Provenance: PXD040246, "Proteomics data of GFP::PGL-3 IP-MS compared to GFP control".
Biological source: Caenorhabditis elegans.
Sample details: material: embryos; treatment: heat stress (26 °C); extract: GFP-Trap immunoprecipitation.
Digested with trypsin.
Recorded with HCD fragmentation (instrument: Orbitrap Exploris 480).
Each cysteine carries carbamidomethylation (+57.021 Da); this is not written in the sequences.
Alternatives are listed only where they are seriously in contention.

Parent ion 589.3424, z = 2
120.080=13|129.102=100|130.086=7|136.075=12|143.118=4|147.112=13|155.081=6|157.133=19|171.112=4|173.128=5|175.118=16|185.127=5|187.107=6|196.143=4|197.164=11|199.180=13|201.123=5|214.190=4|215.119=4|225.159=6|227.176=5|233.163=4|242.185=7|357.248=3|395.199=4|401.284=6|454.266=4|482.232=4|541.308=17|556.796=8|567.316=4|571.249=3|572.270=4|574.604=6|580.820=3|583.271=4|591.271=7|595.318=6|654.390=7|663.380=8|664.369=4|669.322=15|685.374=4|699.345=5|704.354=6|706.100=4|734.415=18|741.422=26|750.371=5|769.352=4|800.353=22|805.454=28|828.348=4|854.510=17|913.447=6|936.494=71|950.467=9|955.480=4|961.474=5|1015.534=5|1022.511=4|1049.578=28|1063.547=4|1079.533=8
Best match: KIMAAFDIIR (99%)
Modified residues: none
Protein: Eukaryotic translation initiation factor 3 subunit B (eif-3.B, Q9XWI6)
Fragment ions: 936.494 is y8; 1049.578 is y9; 805.454 is y7; 734.415 is y6; 175.118 is y1; 120.080 is immonium F; 663.380 is y5; 242.185 is b2; 401.284 is y3; 225.159 is b2-NH3; 214.190 is a2; 580.820 is p-NH3++